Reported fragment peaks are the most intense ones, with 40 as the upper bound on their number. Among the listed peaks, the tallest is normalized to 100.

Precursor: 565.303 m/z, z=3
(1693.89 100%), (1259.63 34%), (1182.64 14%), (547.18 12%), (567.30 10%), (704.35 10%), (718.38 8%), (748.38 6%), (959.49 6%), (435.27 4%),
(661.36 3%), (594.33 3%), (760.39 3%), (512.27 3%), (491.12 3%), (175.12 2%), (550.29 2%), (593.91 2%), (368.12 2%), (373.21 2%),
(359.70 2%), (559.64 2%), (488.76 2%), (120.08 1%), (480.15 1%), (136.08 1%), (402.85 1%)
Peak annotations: 120.08 (immonium F), 175.12 (y1), 359.70 (y6^2+), 435.27 (y3), 488.76 (b8^2+), 512.27 (b4), 550.29 (y4), 559.64 (precursor-17^3+), 661.36 (y11-17^2+), 718.38 (y6), 748.38 (b6-17), 760.39 (b13^2+), 959.49 (b8-17), 1182.64 (y10), 1259.63 (b11), 1693.89 (precursor)
Peptide candidates:
1. C[+39.9949]LVRPRPNPADFLR	0.35
2. something else	0.65

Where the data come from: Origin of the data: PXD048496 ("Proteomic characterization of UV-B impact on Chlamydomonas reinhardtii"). The sample analysed here came from Chlamydomonas reinhardtii. Recorded for this sample: material: cells, membrane-enriched pellet; treatment: UV-B; time: 16 h; medium: High Salt Medium. The protein sample was treated with trypsin for digestion. Spectra from Q Exactive HF.